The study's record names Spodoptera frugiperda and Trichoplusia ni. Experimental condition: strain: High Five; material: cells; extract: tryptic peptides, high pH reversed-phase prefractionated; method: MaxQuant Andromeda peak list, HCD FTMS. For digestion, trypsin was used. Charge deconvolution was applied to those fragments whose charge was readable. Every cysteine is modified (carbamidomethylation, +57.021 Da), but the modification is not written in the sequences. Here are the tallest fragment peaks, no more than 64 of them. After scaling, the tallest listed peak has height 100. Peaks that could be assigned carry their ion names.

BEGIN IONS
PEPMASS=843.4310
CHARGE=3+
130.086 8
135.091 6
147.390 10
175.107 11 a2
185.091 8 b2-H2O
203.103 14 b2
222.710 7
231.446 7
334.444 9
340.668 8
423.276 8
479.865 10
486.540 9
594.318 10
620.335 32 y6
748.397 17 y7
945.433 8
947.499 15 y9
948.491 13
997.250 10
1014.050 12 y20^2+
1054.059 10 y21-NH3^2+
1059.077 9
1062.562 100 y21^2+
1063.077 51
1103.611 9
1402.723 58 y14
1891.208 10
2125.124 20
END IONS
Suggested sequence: TTSDPPTANIKPMAGVAQQSVTASR
Confidence in the match: 0.90
Formula: C105H178N32O38S
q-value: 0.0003
Precursor neutral mass: 2527.271 Da